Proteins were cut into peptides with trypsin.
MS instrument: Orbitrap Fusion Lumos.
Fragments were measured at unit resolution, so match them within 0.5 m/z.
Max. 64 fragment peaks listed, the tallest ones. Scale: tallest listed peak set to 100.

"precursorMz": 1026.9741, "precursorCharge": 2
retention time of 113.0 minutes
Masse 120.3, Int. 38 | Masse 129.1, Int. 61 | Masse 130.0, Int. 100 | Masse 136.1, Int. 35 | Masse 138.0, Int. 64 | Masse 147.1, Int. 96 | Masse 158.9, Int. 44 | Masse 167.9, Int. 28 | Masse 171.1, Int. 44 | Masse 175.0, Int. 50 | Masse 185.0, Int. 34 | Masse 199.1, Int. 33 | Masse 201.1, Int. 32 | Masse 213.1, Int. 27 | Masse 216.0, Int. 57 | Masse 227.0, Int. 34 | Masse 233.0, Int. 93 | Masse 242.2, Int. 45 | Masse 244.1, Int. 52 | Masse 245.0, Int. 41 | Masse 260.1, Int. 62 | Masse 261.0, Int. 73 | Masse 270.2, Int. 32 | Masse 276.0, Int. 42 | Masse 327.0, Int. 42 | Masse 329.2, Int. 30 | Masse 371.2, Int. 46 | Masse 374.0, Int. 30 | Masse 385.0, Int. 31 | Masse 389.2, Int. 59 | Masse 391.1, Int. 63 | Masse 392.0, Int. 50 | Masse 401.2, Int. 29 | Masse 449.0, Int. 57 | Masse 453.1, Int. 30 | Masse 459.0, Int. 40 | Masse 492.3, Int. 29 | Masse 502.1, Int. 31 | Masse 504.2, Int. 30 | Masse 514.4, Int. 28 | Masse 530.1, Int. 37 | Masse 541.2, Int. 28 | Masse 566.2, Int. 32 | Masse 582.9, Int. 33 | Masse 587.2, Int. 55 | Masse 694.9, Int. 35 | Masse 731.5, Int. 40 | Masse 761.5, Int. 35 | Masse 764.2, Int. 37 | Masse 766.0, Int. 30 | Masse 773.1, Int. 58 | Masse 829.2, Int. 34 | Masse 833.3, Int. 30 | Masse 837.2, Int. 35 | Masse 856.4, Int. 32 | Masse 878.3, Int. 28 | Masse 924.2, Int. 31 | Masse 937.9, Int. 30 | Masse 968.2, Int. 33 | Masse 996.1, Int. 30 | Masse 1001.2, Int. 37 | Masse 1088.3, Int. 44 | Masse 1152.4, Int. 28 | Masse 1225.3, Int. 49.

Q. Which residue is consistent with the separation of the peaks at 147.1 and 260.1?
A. The spacing of 113.0 matches leucine or isoleucine (L/I), whose residue mass is 113.1.

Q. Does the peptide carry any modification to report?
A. Yes, this peptide has oxidation on M5 and oxidation on M12.

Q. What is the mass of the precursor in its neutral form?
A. M = (m/z − 1.00728) × 2 = 2051.934 Da.

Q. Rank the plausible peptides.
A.
1. LFQDM[Oxidation]LHSIDWM[Oxidation]DEIK | 99%

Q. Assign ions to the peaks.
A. 147.1: y1 | 261.0: b2 | 260.1: y2 | 129.1: y1-18 | 389.2: y3 or b3 | 242.2: y2-18 | 158.9: Imm-W | 764.2: b6 | 837.2: y6 | 504.2: b4 or y4 | 833.3: y13(2+) or b13(2+) | 1152.4: y9

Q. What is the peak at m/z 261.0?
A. m/z 261.0 is identified as b2, representing the first 2 residues (LF), charge 1+.

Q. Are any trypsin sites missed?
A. There are none.

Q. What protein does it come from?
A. Spectrin beta chain, erythrocytic (SPTB, P11277), residues 533 to 548.

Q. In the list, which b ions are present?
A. b2 and b6.